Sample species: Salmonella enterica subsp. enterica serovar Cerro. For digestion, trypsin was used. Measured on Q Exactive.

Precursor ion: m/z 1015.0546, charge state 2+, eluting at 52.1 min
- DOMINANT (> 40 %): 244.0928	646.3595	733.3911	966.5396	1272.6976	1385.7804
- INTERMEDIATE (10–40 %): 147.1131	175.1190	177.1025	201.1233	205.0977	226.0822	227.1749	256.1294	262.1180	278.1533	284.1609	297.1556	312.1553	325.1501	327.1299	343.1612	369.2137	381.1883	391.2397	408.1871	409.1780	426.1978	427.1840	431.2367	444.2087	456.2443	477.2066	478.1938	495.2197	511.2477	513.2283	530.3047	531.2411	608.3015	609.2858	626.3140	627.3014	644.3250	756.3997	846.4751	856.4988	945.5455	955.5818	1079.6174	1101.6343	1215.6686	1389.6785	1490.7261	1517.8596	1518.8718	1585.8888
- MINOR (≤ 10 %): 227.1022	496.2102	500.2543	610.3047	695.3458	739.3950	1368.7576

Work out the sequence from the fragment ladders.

The neutral mass of the precursor (m/z 1015.0546, 2+) is 2028.095 Da.

Take water plus a proton (19.018) as the start and read the y series from the C-terminus:
y1 147.1131: +128.0953 = K
y2 278.1533: +131.0402 = M
y3 391.2397: +113.0864 = L/I
y ion 646.3595: +255.1198 = a gap, left open
y ion 733.3911: +87.0316 = S
y ion 846.4751: +113.0840 = L/I
y ion 945.5455: +99.0704 = V
y ion 1101.6343: +156.0888 = a gap consistent with R, or G + V
y ion 1215.6686: +114.0343 = N
y ion 1272.6976: +57.0290 = G
y ion 1385.7804: +113.0828 = L/I
y ion 1585.8888: +200.1084 = a gap consistent with L/I + S, or T + V
From the last y ion to the intact peptide (MH+): 443.21 = a gap, left open

Beginning at a proton (1.007), read the b ions from the N-terminus:
b2 244.0928: +243.0855 = a gap consistent with D + Q, or E + N, or G + W
b3 343.1612: +99.0684 = V
b4 444.2087: +101.0475 = T
b5 531.2411: +87.0324 = S
b6 644.3250: +113.0839 = L/I

Putting the steps together: [243.0855]VTSLLGN[156.0888]VLS[255.1198]LMK. This is not a full sequence. I and L are not distinguished.

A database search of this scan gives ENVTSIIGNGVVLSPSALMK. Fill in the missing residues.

243.0855 = EN (calculated 243.086)
156.0888 = GV (calculated 156.090)
255.1198 = PSA (calculated 255.122)
Peptide mass: 2028.093 Da (calculated).

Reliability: 0.99
Ion assignments:
y1	147.1131
internal VT	201.1233
b2-H2O	226.0822
internal II	227.1749
b2	244.0928
internal PSA	256.1294
y2	278.1533
b3-H2O	325.1501
b3	343.1612
internal PSAL	369.2137
y3	391.2397
b4-H2O	426.1978
b4-NH3	427.1840
b4	444.2087
internal PSALM	500.2543
b5-H2O	513.2283
b5	531.2411
b6-H2O	626.3140
b6-NH3	627.3014
b6	644.3250
y6	646.3595
y7	733.3911
b7-H2O	739.3950
y8	846.4751
y9	945.5455
y11	1101.6343
y12	1215.6686
y13	1272.6976
y14-NH3	1368.7576
y14	1385.7804
y16	1585.8888